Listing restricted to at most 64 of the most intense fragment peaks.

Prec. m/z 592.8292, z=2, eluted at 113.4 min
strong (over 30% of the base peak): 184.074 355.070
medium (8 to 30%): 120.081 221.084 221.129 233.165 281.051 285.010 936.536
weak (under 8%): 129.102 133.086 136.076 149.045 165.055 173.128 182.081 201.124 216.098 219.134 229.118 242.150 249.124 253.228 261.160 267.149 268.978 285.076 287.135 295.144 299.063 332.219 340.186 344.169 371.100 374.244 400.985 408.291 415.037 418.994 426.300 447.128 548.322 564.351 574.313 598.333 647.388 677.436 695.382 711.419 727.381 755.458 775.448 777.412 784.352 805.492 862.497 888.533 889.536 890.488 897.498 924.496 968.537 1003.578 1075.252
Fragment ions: immonium F at 120.081, immonium Y at 136.076, y1 at 182.081, a2 at 221.129, b2 at 249.124, y4 at 564.351, y5 at 677.436, b6 at 777.412, y6 at 805.492, a7 at 862.497, b7 at 890.488, y7 at 936.536, b8 at 1003.578
Ranked matches:
1. TFMQLRLIY [99%]
Calculated monoisotopic mass: 1183.6424 Da | Mass error: +1.3 ppm | Share of listed intensity explained: 21% | Bonds covered: 7 of 8 | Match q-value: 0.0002 | From protein: Cytoskeleton-associated protein 5 (CKAP5, Q14008) | Observed mass: 1183.644 Da | Order not shown by the fragments: T1-F2
Likely co-fragmented peptide: FFLQVPLRY (2+), giving b2 at 295.144, y4 at 548.322, y5 at 647.388, y6 at 775.448, y7 at 888.533

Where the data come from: Origin (species): Homo sapiens. Experimental condition: material: primary tumor tissue (colon); clinical group: colorectal adenocarcinoma; extract: HLA class I peptides (W6/32 immunoprecipitation). No enzymatic digestion preceded the measurement of these peptides. Instrument of acquisition: Orbitrap Ascend.